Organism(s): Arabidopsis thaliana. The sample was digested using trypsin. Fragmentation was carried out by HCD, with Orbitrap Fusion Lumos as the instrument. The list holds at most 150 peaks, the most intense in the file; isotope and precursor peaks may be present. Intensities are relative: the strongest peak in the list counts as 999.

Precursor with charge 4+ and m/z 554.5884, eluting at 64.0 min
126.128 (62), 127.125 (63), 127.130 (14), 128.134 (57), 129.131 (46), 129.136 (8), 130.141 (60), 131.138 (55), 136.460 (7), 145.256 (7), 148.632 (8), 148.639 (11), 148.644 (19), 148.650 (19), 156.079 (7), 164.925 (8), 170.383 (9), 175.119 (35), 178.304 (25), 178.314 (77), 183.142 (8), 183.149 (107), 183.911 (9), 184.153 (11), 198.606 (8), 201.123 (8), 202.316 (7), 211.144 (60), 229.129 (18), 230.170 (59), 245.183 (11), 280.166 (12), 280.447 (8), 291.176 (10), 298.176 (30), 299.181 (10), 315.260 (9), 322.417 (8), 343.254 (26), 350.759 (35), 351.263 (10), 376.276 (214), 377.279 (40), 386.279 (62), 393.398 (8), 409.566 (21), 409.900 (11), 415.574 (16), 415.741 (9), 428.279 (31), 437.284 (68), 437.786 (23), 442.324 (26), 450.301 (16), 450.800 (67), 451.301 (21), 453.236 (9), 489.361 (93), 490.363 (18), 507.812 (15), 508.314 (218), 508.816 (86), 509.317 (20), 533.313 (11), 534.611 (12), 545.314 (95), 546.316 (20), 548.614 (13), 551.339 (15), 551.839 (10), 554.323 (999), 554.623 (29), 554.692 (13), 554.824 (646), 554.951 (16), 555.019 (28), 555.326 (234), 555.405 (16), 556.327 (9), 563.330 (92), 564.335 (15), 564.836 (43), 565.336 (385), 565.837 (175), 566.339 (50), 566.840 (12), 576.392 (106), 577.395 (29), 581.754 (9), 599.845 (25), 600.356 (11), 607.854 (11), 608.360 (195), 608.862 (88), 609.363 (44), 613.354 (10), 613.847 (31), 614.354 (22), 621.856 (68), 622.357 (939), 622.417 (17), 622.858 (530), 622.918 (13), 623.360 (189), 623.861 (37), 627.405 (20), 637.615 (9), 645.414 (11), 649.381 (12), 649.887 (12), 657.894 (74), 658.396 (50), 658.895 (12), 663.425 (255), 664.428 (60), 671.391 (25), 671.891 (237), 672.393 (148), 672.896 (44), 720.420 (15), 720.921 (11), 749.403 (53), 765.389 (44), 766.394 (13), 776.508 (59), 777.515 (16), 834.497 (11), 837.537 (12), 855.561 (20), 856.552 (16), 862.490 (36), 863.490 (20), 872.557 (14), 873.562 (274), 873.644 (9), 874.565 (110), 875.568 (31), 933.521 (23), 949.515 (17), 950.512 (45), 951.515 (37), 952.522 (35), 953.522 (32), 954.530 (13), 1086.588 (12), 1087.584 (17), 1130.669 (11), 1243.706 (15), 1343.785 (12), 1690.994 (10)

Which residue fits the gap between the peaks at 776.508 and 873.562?
The gap comes to 97.054. The residue that fits is proline (P), residue mass 97.053.

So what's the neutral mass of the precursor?
2214.324 Da [(m/z − 1.00728) × 4].

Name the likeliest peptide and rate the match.
[+229.1629]-K[+229.1629]LAEDNNVPLSSIK[+229.1629]
Confidence: 99%

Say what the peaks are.
m/z 126.128: reporter ion
m/z 127.125: reporter ion
m/z 127.130: reporter ion
m/z 128.134: reporter ion
m/z 129.131: reporter ion
m/z 129.136: reporter ion
m/z 130.141: reporter ion
m/z 131.138: reporter ion
m/z 183.149: int. PL-28
m/z 184.153: int. PL-28 isotope
m/z 201.123: int. LS
m/z 211.144: int. PL
m/z 230.170: cleaved tag
m/z 245.183: y2^2
m/z 280.166: int. PLS-18
m/z 298.176: int. PLS
m/z 299.181: int. PLS isotope
m/z 350.759: b2^2
m/z 351.263: b2^2 isotope
m/z 376.276: y1
m/z 377.279: y1 isotope
m/z 386.279: b3^2
m/z 428.279: y6-18^2
m/z 437.284: y6^2
m/z 437.786: y6^2 isotope
m/z 450.800: b4^2
m/z 451.301: b4^2 isotope
m/z 489.361: y2
m/z 490.363: y2 isotope
m/z 508.314: b5^2
m/z 508.816: b5^2 isotope
m/z 509.317: b5^2 2nd isotope
m/z 565.336: b6^2
m/z 565.837: b6^2 isotope
m/z 566.339: b6^2 2nd isotope
m/z 566.840: b6^2 3rd isotope
m/z 576.392: y3
m/z 577.395: y3 isotope
m/z 613.354: b7-18^2
m/z 613.847: b7-17^2
m/z 614.354: b7-17^2 isotope
m/z 622.357: b7^2
m/z 622.858: b7^2 isotope
m/z 623.360: b7^2 2nd isotope
m/z 623.861: b7^2 3rd isotope
m/z 645.414: y4-18
m/z 663.425: y4
m/z 664.428: y4 isotope
m/z 671.891: b8^2
m/z 672.393: b8^2 isotope
m/z 672.896: b8^2 2nd isotope
m/z 720.420: b9^2
m/z 720.921: b9^2 isotope
m/z 749.403: y12-18^2
m/z 776.508: y5
m/z 777.515: y5 isotope
m/z 873.562: y6
m/z 874.565: y6 isotope
m/z 875.568: y6 2nd isotope
m/z 1243.706: b7

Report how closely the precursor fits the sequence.
The calculated m/z comes out at 554.5871, for an error of +2.4 ppm.